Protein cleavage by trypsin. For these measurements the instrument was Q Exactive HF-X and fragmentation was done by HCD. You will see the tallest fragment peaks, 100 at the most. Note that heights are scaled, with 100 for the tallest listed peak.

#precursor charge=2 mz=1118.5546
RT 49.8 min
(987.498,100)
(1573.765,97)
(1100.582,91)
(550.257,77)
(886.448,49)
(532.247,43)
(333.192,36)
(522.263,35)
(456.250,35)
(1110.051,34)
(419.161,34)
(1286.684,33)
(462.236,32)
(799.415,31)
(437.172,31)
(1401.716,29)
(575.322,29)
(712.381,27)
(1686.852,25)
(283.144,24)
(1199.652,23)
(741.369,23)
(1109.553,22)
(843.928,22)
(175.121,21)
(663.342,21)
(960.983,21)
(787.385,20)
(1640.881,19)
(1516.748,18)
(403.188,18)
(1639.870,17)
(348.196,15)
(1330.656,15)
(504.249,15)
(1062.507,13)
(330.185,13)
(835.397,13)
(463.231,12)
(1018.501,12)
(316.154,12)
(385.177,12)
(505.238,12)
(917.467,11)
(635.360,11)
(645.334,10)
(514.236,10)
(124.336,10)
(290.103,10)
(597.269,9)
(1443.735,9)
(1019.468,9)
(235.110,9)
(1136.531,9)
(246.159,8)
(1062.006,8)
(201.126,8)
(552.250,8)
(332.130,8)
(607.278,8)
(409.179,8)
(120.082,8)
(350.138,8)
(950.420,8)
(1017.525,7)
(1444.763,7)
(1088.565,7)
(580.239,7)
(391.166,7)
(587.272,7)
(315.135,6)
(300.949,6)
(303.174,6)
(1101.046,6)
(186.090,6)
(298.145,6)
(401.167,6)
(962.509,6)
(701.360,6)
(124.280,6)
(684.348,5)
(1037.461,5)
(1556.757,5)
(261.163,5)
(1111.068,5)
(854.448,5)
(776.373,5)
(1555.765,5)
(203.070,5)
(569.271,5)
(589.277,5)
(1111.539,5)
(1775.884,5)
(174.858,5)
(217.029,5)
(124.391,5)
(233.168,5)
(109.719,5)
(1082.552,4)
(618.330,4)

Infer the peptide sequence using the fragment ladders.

The precursor appears at m/z 1118.5546 with charge 2+; its neutral mass is 2235.095 Da.

y ladder from the C-terminus, baseline water + proton = 19.018:
y1 175.121: +156.103 = R
y2 246.159: +71.038 = A
y3 333.192: +87.033 = S
y4 462.236: +129.044 = E
y5 575.322: +113.086 = L/I
y6 712.381: +137.059 = H
y7 799.415: +87.034 = S
y8 886.448: +87.033 = S
y9 987.498: +101.050 = T
y10 1100.582: +113.084 = L/I
y11 1199.652: +99.070 = V
y12 1286.684: +87.032 = S
y13 1401.716: +115.032 = D
y14 1516.748: +115.032 = D
y15 1573.765: +57.017 = G
y16 1686.852: +113.087 = L/I
Intact peptide (MH+) less the final y ion: 549.25 = a stretch that the mass alone does not identify

b ladder, read from the N-terminal end, beginning with a proton (1.007):
b2 201.126: +200.119 = tentatively L/I + S, or T + V, order unknown
b3 316.154: +115.028 = D
b4 403.188: +87.034 = S
b5 550.257: +147.069 = F
b6 663.342: +113.085 = L/I
b8 835.397: +172.055 = tentatively D + G, order unknown
b9 950.420: +115.023 = D
b10 1037.461: +87.041 = S
b11 1136.531: +99.070 = V

So far the sequence reads <gap 200.119>DSFLGDDSVLTSSHLESAR, with masses in place of the unread parts. Leu and Ile weigh the same, so both are written L.

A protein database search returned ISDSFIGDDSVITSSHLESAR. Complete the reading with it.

IS accounts for the 200.119 gap (calc. 200.116).
Its calculated mass is 2235.066 Da, and the precursor gives 2235.095.

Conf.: 0.99
Assignments:
ion	m/z
y9	987.50
y15	1573.77
y10	1100.58
b5	550.26
y8	886.45
b5-H2O	532.25
y3	333.19
a5	522.26
precursor-H2O 2+ 13C	1110.05
y12	1286.68
y4	462.24
y7	799.42
int(SDSF)	437.17
y13	1401.72
y5	575.32
y6	712.38
y16	1686.85
y11	1199.65
precursor-H2O 2+	1109.55
y16 2+	843.93
y1	175.12
b6	663.34
y18 2+	960.98
y15 2+	787.39
y14	1516.75
b4	403.19
int(SFI)	348.20
y20 2+ 13C	1062.51
int(SFI-H2O)	330.19
b8	835.40
y19 2+	1018.50
b3	316.15
b4-H2O	385.18
y17 2+	917.47
b6-H2O	645.33
int(SDS)	290.10
int(SF)	235.11
b11	1136.53
y2	246.16
y20 2+	1062.01
b2	201.13
int(DSF-H2O)	332.13
imm F	120.08
int(DSF)	350.14
b9	950.42
b3-H2O	298.15
y13 2+	701.36
b10	1037.46
y15-H2O 13C	1556.76
int(FI)	261.16
y15-H2O	1555.77
int(SD)	203.07
int(FI-CO)	233.17